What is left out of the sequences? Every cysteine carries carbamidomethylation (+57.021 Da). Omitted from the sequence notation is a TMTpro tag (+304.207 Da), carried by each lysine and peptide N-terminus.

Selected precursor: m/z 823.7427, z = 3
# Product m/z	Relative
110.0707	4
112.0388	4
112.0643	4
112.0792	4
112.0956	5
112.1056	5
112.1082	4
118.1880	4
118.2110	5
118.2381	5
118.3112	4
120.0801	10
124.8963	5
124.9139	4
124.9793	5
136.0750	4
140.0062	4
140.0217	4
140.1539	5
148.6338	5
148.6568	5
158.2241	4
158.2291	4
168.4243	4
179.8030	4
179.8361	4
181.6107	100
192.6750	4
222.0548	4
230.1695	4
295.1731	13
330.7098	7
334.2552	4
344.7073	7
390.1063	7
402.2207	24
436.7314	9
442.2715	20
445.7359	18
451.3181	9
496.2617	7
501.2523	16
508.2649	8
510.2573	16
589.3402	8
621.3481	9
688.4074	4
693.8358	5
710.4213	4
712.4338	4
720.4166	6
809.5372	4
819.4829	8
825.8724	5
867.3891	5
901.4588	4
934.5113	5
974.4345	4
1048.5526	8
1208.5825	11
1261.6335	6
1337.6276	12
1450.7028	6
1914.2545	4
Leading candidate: HFVDSELECNDVVLFWR
Reliability: 0.99
Other possibilities: -
Elemental formula: C106[13C]7H166N26[15N]2O32S
Bonds covered: 14 of 16
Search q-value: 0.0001
Species: Homo sapiens
Stretches of unproven order: F15-R17
Fragment assignments:
- Imm-H, 110.0707
- Imm-F, 120.0801
- b2^2, 295.1731
- b3^2, 344.7073
- internal CND, 390.1063
- b4^2, 402.2207
- b5-18^2, 436.7314
- b1, 442.2715
- b5^2, 445.7359
- b6-18^2, 501.2523
- y3, 508.2649
- b6^2, 510.2573
- b2, 589.3402
- y4, 621.3481
- b3, 688.4074
- y5, 720.4166
- y6, 819.4829
- b11^2, 825.8724
- y7, 934.5113
- y8, 1048.5526
- y9, 1208.5825
- b8, 1261.6335
- y10, 1337.6276
- y11, 1450.7028

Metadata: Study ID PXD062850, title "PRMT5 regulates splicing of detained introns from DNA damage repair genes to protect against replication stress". Species of origin: Homo sapiens. Experimental condition: material: Merkel cell carcinoma cells. Enzymatic digestion was performed using trypsin. Mass spectrometer Orbitrap Eclipse, fragmentation HCD.